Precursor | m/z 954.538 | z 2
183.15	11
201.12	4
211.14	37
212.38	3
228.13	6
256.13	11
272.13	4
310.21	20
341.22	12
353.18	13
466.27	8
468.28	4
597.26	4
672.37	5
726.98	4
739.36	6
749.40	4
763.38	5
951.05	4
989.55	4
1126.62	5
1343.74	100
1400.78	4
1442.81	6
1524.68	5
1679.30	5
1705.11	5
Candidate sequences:
1. (+27.99)-AGVPLVPGSLLITSVEEAK (prob. 0.35)
Assignments: 763.38 is y_7 | 989.55 is y_9 | 1343.74 is y_13 | 672.37 is y_13^2 | 1442.81 is y_14 | 256.13 is b_3 | 353.18 is b_4 | 466.27 is b_5 | 201.12 is y_2-NH3 | 228.13 is a_3 | 183.15 is int. PL-CO | 211.14 is int. PL | 310.21 is int. VPL | 468.28 is int. PGSLL

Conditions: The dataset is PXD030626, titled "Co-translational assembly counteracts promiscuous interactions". Biological source: Saccharomyces cerevisiae. Recorded for this sample: material: affinity pull-down eluate. Proteins were cut into peptides with trypsin. MS used: Orbitrap Fusion Lumos. Charge deconvolution was applied to those fragments whose charge was readable.